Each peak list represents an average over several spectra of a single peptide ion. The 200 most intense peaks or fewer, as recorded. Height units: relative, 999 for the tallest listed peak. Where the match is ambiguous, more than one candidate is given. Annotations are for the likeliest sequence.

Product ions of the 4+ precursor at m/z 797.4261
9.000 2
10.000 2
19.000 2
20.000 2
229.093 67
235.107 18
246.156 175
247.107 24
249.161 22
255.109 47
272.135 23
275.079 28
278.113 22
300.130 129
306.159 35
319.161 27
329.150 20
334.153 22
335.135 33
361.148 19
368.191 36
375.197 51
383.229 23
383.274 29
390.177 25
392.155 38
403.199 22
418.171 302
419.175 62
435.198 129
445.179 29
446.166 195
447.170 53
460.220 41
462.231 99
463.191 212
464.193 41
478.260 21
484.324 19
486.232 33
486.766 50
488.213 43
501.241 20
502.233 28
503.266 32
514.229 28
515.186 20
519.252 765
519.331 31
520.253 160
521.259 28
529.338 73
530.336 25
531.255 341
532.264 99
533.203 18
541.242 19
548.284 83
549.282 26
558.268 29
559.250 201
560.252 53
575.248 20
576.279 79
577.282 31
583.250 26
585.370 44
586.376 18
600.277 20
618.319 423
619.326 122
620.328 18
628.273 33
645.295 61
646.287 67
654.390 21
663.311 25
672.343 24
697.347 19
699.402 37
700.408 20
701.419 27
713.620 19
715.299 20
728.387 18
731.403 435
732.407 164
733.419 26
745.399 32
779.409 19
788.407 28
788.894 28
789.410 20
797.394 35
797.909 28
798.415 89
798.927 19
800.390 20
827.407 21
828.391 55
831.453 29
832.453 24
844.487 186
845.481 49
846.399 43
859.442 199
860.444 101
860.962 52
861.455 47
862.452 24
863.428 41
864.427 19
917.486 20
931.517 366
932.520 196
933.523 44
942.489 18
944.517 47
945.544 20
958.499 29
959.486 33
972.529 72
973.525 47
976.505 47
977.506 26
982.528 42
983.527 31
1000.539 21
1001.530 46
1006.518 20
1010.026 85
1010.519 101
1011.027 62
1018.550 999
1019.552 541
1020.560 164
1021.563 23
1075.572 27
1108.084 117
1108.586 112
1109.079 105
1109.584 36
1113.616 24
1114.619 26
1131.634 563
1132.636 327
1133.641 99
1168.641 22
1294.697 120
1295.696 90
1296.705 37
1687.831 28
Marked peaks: 383.27 (b3), 478.26 (b8-NH3++), 484.32 (b4), 486.77 (b8++), 529.34 (y5), 530.34 (y5 isotope), 585.37 (b5), 586.38 (b5 isotope), 701.42 (y7), 728.39 (b6-NH3), 745.40 (b6), 831.45 (a7), 832.45 (a7 isotope), 859.44 (b7), 860.44 (b7 isotope), 861.46 (b7 2nd isotope), 862.45 (b7 3rd isotope), 917.49 (y9), 972.53 (b8), 973.53 (b8 isotope), 976.51 (b27+++), 1001.53 (y19-NH3++), 1010.03 (y19++), 1010.52 (y19++ isotope), 1011.03 (y19++ 2nd isotope), 1108.08 (y21++), 1108.59 (y21++ isotope), 1109.08 (y21++ 2nd isotope), 1109.58 (y21++ 3rd isotope), 1168.64 (b10)
Proposed peptides: {"RLLTTC(+57.02)NIPVPSDVRVATEFSETAPATLK": "strong, 90%"}
Mods: carbamidomethylation on C6
Elemental formula: C139H232N38O45S
Calculated monoisotopic mass: 3185.6754 Da
Bonds covered: 11 of 28
Protein match: Phosphoglycerate kinase (pgk, P0A799)
Protein positions: 244-272
Residues the ladder does not order: R1-L3, P9-V10, P11-F20, S21-E22, T23-A24, P25-T27, L28-K29

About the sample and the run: The sample derives from Escherichia coli. Fragmentation by HCD.